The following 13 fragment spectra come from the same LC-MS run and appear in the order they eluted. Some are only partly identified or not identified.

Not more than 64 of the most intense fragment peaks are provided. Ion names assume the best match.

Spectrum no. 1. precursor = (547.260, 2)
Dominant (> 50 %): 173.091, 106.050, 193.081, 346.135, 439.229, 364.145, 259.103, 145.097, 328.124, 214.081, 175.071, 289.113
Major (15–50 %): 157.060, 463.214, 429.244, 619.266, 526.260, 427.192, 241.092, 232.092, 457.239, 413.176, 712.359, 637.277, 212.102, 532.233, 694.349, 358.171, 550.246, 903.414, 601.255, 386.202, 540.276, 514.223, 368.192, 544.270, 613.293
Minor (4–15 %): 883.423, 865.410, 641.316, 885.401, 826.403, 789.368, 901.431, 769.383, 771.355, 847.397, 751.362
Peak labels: y1 +S (106.050), y2 +S (193.081), y5 +GGG (364.145), y6 +V (463.214), y7 +S (550.246), y8 +S (637.277), b2 +AT (173.091), b6 (457.239), b7 +S (544.270), b12 (901.431), y2-H2O (175.071), y3-H2O (232.092), y4-H2O (289.113), y5-H2O (346.135), y7-H2O (532.233), y8-H2O (619.266), y10-H2O (789.368), y12-H2O (903.414), b3-H2O (212.102), b6-H2O (439.229), b7-H2O (526.260), b8-H2O (613.293), b9-H2O (712.359), b10-H2O (769.383), b11-H2O (826.403), b12-H2O (883.423), a2 (145.097), a6 (429.244), int GGGS (259.103)
Proposed peptide: ATGGGLSSVGGGSS 99%
Mods: none
Calculated mass: 1092.5047 Da
Protein: Keratin, type II cytoskeletal 6B (KRT6B, P04259)
Organism: Homo sapiens

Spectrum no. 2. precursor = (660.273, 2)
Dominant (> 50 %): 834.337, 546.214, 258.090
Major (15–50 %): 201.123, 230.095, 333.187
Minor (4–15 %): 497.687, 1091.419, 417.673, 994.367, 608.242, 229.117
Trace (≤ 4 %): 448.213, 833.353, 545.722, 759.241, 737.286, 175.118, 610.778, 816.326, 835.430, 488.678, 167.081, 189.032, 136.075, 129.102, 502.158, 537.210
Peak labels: y1 +R (175.118), y3 +GT (333.187), y4 +N[Deamidated] (448.213), y5 +C[Carbamidomethyl] (608.242), y6 +E (737.286), y7 +P (834.337), y7 2+ (417.673), y8 +C[Carbamidomethyl] (994.367), y8 2+ (497.687), y9 +P (1091.419), y9 2+ (546.214), b2 +DI (229.117), y7-H2O (816.326), y8-H2O 2+ (488.678), y9-H2O 2+ (537.210), a2 (201.123), int PC[Carbamidomethyl]-CO (230.095), int PC[Carbamidomethyl] (258.090), int PEC[Carbamidomethyl]N[Deamidated] (502.158), int PC[Carbamidomethyl]PEC[Carbamidomethyl]N[Deamidated] (759.241)
Proposed peptide: DIPC[Carbamidomethyl]PEC[Carbamidomethyl]N[Deamidated]GTR 99%
Mods: carbamidomethylation on C4, carbamidomethylation on C7 and deamidation on N8
Calculated mass: 1318.5282 Da
Protein: UvrABC system protein A (uvrA, A0QYW4)
Organism: Mycolicibacterium smegmatis

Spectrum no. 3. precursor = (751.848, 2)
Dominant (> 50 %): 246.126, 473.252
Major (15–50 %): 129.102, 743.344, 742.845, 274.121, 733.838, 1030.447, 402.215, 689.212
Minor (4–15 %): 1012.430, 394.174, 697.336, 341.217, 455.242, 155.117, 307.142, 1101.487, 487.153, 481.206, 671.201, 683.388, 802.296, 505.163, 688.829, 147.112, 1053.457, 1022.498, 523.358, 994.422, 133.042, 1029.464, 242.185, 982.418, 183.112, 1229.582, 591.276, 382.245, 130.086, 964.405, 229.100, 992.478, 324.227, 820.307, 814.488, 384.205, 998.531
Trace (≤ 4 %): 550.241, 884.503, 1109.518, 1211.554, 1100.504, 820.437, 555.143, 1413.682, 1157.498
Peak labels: y1 +K (147.112), y2 +C[Carbamidomethyl] (307.142), y3 +S (394.174), y4 +S (481.206), y7 +LSD[Cation:Al] (820.307), y9 +PI (1030.447), y10 +A (1101.487), y11 +K (1229.582), b2 +C[Carbamidomethyl]L (274.121), b3 +K (402.215), b4 +A (473.252), b6 +PI (683.388), b9 +LSD[Cation:Al] (1022.498), b10 +S (1109.518), y1-H2O (129.102), y1-NH3 (130.086), y6-H2O (689.212), y7-H2O (802.296), y9-H2O (1012.430), y11-H2O (1211.554), b3-H2O (384.205), b4-H2O (455.242), a1 (133.042), a2 (246.126), parent-H2O 2+ (742.845), int LK (242.185), int PIL (324.227), int PILSD[Cation:Al] (550.241), parent-H2O 2+ M+1 (743.344)
Proposed peptide: C[Carbamidomethyl]LKAPILSDSSC[Carbamidomethyl]K with an aluminium ion in place of three protons (+23.958 Da) (unlocalised) 90%
Protein: Serine protease 1 (PRSS1, P00760)
Organism: Bos taurus

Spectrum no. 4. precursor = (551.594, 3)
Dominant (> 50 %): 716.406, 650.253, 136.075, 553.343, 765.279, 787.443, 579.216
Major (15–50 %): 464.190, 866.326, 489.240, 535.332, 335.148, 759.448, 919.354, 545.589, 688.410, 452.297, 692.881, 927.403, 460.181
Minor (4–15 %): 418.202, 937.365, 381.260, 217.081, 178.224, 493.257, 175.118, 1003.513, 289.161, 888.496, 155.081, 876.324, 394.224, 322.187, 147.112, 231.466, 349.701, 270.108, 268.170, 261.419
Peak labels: y1 +R (175.118), y2 +C[Carbamidomethyl] (335.148), y3 +E (464.190), y4 +D (579.216), y5 +A (650.253), y6 +D (765.279), y7 +T (866.326), y8 +A (937.365), b3 +[Delta:H(2)C(2)]-RVV (381.260), b4 +A (452.297), b5 +T (553.343), b6 +Y (716.406), b7 +A (787.443), b7 2+ (394.224), b8 +T (888.496), b9 +D (1003.513), y8-H2O (919.354), y8-H2O 2+ (460.181), b5-H2O (535.332), b5-H2O 2+ (268.170), b6-H2O 2+ (349.701), b9-H2O 2+ (493.257), a6 (688.410), a7 (759.448), parent-H2O 3+ (545.589), int TD (217.081), immonium Y (136.075)
Proposed peptide: [Delta:H(2)C(2)]-RVVATYATDADEC[Carbamidomethyl]R 85% or something unlisted 15%
Mods: an acetaldehyde adduct on the N-terminus and carbamidomethylation on C13
Calculated mass: 1651.7624 Da
Protein: Uncharacterized protein (MSMEI_5730, I7GFU6)
Organism: Mycolicibacterium smegmatis

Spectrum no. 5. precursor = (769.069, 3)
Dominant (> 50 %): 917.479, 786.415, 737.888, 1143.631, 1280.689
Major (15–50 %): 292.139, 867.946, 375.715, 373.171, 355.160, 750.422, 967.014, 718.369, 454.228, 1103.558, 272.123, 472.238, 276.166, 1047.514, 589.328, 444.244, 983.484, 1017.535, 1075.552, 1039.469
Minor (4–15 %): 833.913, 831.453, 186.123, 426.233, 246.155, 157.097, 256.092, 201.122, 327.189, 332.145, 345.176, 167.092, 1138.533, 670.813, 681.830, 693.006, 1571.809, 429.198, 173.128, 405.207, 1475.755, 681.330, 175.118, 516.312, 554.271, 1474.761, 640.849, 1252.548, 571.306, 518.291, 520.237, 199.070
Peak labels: y1 +R (175.118), y2 +T (276.166), y3 +E (405.207), y4 +I (518.291), y5 +A (589.328), y6 +E (718.369), y7 +I (831.453), y11 (1143.631), y12 +H (1280.689), y12 2+ (640.849), y14 +PH[Carbamidomethyl] (1571.809), y14 2+ (786.415), y15 2+ +Y (867.946), y16 2+ +V (917.479), y17 2+ +V (967.014), y18 2+ +T (1017.535), y20 2+ +GD (1103.558), b2 +VG (157.097), b3 +D (272.123), b4 +T (373.171), b5 +V (472.238), b6 +V (571.306), b13 2+ (681.330), b4-H2O (355.160), b5-H2O (454.228), a4 (345.176), a5 (444.244), int TV-CO (173.128), int TV (201.122), int PH[Carbamidomethyl] (292.139), int H[Carbamidomethyl]H (332.145), int PH[Carbamidomethyl]H (429.198), int VYPH[Carbamidomethyl] (554.271), b13 2+ M+1 (681.830)
Proposed peptide: VGDTVVYPH[Carbamidomethyl]HGAALIEAIETR 75% or something unlisted 25%

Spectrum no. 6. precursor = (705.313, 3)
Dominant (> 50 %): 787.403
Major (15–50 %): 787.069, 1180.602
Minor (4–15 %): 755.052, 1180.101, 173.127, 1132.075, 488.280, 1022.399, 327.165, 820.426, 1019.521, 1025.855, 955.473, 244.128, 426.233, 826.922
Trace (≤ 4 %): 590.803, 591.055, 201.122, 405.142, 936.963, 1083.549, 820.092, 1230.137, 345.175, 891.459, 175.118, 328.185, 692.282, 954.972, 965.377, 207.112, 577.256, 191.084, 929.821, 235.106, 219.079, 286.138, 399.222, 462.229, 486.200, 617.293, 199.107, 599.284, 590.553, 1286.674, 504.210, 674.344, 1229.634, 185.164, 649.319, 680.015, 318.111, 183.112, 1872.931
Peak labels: y1 +R (175.118), y4 +AES (462.229), y5 +D (577.256), y6 +D (692.282), y9 +GES (965.377), y10 +G (1022.399), b2 +AY (235.106), a2 (207.112)
Proposed peptide: AYVESIDELAGGESDDAESR with an M+1 precursor 90%
Mods: none
Calculated mass: 2111.9131 Da
Protein: DNA topoisomerase 1 (topA, A0R5D9)
Organism: Mycolicibacterium smegmatis

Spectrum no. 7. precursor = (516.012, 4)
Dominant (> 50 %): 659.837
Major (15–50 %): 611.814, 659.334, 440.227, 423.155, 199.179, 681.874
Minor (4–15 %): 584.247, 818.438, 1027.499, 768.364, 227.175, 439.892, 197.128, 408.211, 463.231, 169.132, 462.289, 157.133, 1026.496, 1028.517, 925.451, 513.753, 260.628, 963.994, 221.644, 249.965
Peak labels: y6 (925.451), y6 2+ (463.231), y7 +T (1026.496), y7 2+ (513.753), y9 2+ +PV (611.814), y9 3+ (408.211), b5 (584.247), b7 +LA (768.364)
Proposed peptide: M[Oxidation]GHIELAAPVTHIW[Dioxidation]YFK 35% or something unlisted 65%

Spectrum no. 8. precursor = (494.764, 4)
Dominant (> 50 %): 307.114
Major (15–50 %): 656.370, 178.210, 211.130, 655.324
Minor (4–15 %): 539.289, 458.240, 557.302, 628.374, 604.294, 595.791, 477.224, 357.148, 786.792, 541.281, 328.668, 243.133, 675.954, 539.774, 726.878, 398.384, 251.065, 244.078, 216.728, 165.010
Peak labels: y5 (541.281), y6 +N (655.324), y8 2+ +FI (458.240), y9 2+ +Y (539.774), y10 2+ +E (604.294), b5 (557.302), b6 +V (656.370), b5-H2O (539.289), a6 (628.374)
Proposed peptide: REGLTVLEYFINTHGAR 90%
Mods: none
Calculated mass: 1975.0276 Da
Protein: DNA-directed RNA polymerase subunit beta' (rpoC, A0QS66)
Organism: Mycolicibacterium smegmatis

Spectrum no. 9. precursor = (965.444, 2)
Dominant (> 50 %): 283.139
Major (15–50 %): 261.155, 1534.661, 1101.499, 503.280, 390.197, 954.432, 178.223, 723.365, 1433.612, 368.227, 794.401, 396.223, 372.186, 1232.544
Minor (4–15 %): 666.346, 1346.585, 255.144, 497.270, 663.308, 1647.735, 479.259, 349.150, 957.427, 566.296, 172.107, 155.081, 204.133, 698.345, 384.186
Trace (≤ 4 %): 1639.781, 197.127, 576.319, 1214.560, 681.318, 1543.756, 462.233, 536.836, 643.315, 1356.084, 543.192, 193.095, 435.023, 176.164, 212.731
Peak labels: y2 +GK (204.133), y3 +G (261.155), y4 +E (390.197), y5 +L (503.280), y6 +Y (666.346), y7 +G (723.365), y8 +A (794.401), y9 +C[Carbamidomethyl] (954.432), y10 +F (1101.499), y11 +M (1232.544), y12 +N (1346.585), y13 +S (1433.612), y14 +T (1534.661), y15 +I (1647.735), b2 +PG (155.081), b3 +Q (283.139), b4 +I (396.223), b5 +T (497.270), b7 +SN (698.345), y4-H2O (372.186), b5-H2O (479.259), b6-H2O (566.296), b7-NH3 (681.318), a3 (255.144), a4 (368.227)
Proposed peptide: PGQITSNMFC[Carbamidomethyl]AGYLEGGK 99%
Mods: carbamidomethylation on C10
Calculated mass: 1928.8761 Da
Protein: Serine protease 1 (PRSS1, P00760)
Organism: Bos taurus

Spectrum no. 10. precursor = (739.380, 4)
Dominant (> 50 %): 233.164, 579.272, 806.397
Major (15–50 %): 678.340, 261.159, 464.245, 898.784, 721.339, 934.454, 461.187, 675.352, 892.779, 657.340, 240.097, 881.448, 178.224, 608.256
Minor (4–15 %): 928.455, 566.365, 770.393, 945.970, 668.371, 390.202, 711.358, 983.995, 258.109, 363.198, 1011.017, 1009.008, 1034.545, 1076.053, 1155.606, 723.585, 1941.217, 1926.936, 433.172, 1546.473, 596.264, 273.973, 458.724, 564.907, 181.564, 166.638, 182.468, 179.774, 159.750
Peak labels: y3 +STR (363.198), y4 +T (464.245), y5 +D (579.272), y6 +V (678.340), y7 +Q (806.397), y8 +Q (934.454), y19 3+ (770.393), y22 3+ +EQQ (898.784), b2 +FL (261.159), b3 +E (390.202), b16 2+ (1011.017), y8-H2O 2+ (458.724), b15-NH3 2+ (945.970), a2 (233.164), int EQ-H2O (240.097), int EQ (258.109)
Proposed peptide: FLEQQNQVLQTKWELLQQVDTSTR + a sodium ion in place of a proton (+21.982 Da) (site open) 40% or something unlisted 60%

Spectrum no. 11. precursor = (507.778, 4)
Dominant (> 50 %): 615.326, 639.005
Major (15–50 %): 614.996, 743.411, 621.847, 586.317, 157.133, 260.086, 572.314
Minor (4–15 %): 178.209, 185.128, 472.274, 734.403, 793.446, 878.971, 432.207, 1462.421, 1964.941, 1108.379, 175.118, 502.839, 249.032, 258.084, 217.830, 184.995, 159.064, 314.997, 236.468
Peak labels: y1 +R (175.118), y7 2+ (472.274), y9 2+ +AE (572.314), y10 2+ +V (621.847), y12 2+ +N[Deamidated]K (743.411), y15 2+ +GDV (878.971), y15 3+ (586.317), y16 3+ +S (615.326), y17 3+ +A (639.005), b2 +LA (185.128), y12-H2O 2+ (734.403), a2 (157.133), int SGD (260.086)
Proposed peptide: LASGDVN[Deamidated]KVAEVVRDLWR 85% or something unlisted 15%
Mods: deamidation on N7
Calculated mass: 2027.0800 Da
Protein: RNA polymerase-binding transcription factor CarD (carD, A0R561)
Organism: Mycolicibacterium smegmatis

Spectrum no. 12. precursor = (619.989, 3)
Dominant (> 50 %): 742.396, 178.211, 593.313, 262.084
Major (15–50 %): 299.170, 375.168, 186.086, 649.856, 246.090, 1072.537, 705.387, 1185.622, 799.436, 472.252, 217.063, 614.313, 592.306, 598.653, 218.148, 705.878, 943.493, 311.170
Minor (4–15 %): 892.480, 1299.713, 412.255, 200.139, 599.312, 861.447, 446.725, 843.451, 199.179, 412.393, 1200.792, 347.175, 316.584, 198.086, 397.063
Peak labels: y2 +AK (218.148), y5 +GW[Dioxidation]V (592.306), y6 +L (705.387), y8 +TH (943.493), y8 2+ (472.252), y9 +E (1072.537), y10 +L (1185.622), y10 2+ (593.313), y11 2+ +I (649.856), y13 2+ +GQ (742.396), b2 +M[Oxidation]N (262.084), b3 +I (375.168), y2-H2O (200.139), b2-CH4SO (198.086), b3-CH4SO (311.170), a3 (347.175), parent-CH4SO 3+ (598.653), parent-NH3 3+ (614.313), int GQ (186.086), int IGQ (299.170), int IGQI (412.255)
Proposed peptide: M[Oxidation]NIGQILETHLGW[Dioxidation]VAK 85% or something unlisted 15%
Mods: oxidation on M1 and dioxidation on W13
Calculated mass: 1856.9455 Da
Protein: DNA-directed RNA polymerase subunit beta (rpoB, P60281)
Organism: Mycolicibacterium smegmatis

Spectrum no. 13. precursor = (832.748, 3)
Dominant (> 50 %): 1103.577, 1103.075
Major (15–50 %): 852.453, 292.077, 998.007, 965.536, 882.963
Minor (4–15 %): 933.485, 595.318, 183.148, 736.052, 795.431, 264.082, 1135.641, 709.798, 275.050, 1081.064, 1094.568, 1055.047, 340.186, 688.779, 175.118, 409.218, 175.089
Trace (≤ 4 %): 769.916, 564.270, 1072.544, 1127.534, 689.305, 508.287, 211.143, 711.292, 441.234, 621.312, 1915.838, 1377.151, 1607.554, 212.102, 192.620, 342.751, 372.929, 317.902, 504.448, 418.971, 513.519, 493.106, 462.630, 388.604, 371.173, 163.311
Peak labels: y1 +R (175.118), y3 +YA (409.218), y4 +V (508.287), y5 +S (595.318), y7 +SL (795.431), y8 +G (852.453), y9 +I (965.536), y11 +GL (1135.641), y17 2+ (882.963), y18 2+ +T (933.485), y19 2+ +E (998.007), y21 2+ +PI (1103.075), b2 +MC[Carbamidomethyl] (292.077), y21-NH3 2+ (1094.568), a2 (264.082), int PI-CO (183.148), int PI (211.143), int PN (212.102), int PIE (340.186), int C[Carbamidomethyl]PI (371.173), int PIET (441.234), int PIETPE[Cation:Na] (689.305), y21 2+ M+1 (1103.577)
Proposed peptide: MC[Carbamidomethyl]PIETPEGPNIGLIGSLSVYAR and a sodium ion in place of a proton (+21.982 Da), position not fixed by the fragments 90%
Protein: DNA-directed RNA polymerase subunit beta (rpoB, P60281)
Organism: Mycolicibacterium smegmatis

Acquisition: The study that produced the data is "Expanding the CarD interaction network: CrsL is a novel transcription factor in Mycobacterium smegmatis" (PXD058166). The sample was prepared from Mycolicibacterium smegmatis. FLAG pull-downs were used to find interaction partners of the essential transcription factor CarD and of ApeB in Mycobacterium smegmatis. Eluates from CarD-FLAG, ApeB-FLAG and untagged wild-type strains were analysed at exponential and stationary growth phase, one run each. Recorded for this sample: material: cells; genotype: CarD-FLAG; treatment: anhydrotetracycline induction; dose: 1 ng/mL anhydrotetracycline; time: exponential phase (6 h); medium: Middlebrook 7H9 with 0.2% glycerol and 0.05% Tween 80; extract: anti-FLAG immunoprecipitation eluate. The sample was digested using trypsin. The peptide ions were fragmented by HCD; the mass spectrometer was Orbitrap Fusion Lumos.